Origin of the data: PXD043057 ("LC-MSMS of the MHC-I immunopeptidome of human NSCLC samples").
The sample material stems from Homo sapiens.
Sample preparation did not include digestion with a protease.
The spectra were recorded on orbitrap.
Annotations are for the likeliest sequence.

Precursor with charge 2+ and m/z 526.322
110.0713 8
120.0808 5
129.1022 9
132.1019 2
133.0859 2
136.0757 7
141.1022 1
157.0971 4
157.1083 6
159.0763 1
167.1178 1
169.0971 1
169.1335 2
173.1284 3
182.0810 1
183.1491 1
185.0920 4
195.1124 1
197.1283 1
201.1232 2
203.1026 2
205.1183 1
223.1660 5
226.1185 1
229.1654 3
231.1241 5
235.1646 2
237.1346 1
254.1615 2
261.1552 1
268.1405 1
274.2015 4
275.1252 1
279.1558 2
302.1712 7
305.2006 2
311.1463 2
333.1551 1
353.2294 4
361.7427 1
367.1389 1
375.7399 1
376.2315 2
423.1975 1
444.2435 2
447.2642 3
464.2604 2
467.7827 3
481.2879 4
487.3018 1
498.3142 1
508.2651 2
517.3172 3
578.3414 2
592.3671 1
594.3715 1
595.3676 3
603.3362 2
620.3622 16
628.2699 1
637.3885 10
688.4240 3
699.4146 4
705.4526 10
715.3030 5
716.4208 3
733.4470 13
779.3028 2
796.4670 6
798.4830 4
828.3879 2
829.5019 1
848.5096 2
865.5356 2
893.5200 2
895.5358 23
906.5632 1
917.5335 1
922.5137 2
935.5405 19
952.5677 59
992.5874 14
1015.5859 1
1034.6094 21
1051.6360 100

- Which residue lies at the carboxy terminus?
  It is valine (V).

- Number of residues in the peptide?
  9 residues.

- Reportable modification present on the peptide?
  No reportable modification.

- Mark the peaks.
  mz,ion
205.1183,y2 +SV
302.1712,y3 +P
699.4146,y6 +QRL
798.4830,y7 +V
895.5358,y8 +P
254.1615,b2 +RP
353.2294,b3 +V
481.2879,b4 +Q
637.3885,b5 +R
375.7399,b6^2 +L
467.7827,b8^2 +PS
237.1346,b2-NH3
464.2604,b4-NH3
620.3622,b5-NH3
733.4470,b6-NH3
917.5335,b8-NH3
517.3172,parent-H2O^2
1051.6360,parent
594.3715,int. PVQRL

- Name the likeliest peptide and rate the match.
  RPVQRLPSV
Estimated confidence: almost certain

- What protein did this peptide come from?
  Protein ECT2 (ECT2, Q9H8V3), residues 595 to 603.

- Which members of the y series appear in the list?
  y2, y3, y6, y7 and y8.

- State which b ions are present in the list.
  b2, b3, b4, b5, b6 and b8.

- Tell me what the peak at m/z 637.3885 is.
  The annotation at m/z 637.3885 is b5, which stands for the first 5 residues (RPVQR), charge 1+.